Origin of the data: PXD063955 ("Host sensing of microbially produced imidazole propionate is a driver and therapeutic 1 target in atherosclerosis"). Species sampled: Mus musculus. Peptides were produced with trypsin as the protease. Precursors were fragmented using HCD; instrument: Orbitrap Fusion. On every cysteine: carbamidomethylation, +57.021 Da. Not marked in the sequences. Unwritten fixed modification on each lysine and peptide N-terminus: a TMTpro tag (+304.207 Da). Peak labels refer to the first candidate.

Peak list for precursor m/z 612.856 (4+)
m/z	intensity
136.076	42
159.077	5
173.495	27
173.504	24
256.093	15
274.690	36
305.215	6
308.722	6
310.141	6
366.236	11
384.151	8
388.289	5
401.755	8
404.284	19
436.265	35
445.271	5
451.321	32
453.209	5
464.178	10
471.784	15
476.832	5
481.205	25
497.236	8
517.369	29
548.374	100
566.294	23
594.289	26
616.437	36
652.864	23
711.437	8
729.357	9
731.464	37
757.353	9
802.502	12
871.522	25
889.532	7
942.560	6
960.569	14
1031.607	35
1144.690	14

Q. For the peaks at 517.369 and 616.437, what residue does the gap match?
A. The spacing comes out at 99.068. That corresponds to valine (V), residue mass 99.068.

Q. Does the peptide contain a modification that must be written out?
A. No, there is none to report.

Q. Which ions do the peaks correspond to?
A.
mz,ion
136.076,Imm-Y
159.077,AS internal
274.690,y(2)++
305.215,tag ion
310.141,PPD internal
384.151,PDGN internal
404.284,b(1)
451.321,y(1)
481.205,PPDGN internal
497.236,PDGNL internal
517.369,b(2)
548.374,y(2)
594.289,PPDGNL internal
616.437,b(3)
652.864,y(9)++
711.437,y(3)
731.464,b(4)
802.502,b(5)
871.522,b(6)-H2O
889.532,b(6)
942.560,b(7)-H2O
960.569,b(7)
1031.607,b(8)
1144.690,b(9)

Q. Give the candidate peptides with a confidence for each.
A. VLVDASAALPPDGNLYPK (prob. 99%)

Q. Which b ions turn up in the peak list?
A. b1, b2, b3, b4, b5, b6, b7, b8 and b9.

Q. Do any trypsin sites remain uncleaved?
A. Missed sites: 0.

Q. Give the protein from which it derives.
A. Syntenin-1 (Sdcbp, O08992), residues 32 to 49.